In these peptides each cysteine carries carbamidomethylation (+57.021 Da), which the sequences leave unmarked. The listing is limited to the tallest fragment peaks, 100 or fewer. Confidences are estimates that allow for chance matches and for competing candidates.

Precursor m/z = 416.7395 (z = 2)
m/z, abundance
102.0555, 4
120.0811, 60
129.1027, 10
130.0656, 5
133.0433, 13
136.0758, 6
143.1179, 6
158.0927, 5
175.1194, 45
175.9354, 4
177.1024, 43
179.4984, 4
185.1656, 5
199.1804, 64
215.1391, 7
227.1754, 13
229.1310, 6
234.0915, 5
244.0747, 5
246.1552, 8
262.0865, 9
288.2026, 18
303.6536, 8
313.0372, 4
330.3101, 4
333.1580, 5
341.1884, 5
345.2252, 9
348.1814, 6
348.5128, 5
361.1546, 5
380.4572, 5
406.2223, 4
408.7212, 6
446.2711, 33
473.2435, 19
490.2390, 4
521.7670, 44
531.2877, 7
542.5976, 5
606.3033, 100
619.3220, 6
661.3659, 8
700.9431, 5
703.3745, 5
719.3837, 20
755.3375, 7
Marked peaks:
y5 606.3033
a2 199.1804
y1 175.1194
y4 446.2711
y6 719.3837
imm. C(cam) 133.0433
b2 227.1754
y3 345.2252
internal CT 262.0865
y2 246.1552
y5++ 303.6536
y2-NH3 229.1310
y1-NH3 158.0927
internal CTV 361.1546
internal CT-CO 234.0915
internal CT-H2O 244.0747
Peptide call: LLCTVAR
ID confidence: very high, 99%
PTMs: only the fixed ones; Molecular formula: C35H65N11O10S; Theoretical neutral mass: 831.4637 Da; Explained intensity: 52%; Protein: Nuclear cap-binding protein subunit 1 (NCBP1, Q09161); Position in protein: 71-77; Taxon: Homo sapiens; Order not shown by the fragments: none

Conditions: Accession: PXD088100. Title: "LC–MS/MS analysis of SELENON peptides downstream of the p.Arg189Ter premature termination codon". The sample material stems from Homo sapiens. The sample: strain: HEK293; material: cultured cells; genotype: expressing SELENON R189* nonsense variant (FLAG-tagged); treatment: sodium selenite; dose: 1 µM; extract: whole-cell lysate, gel-separated. Proteins were cut into peptides with trypsin. Note that the data were acquired on Q Exactive with HCD fragmentation.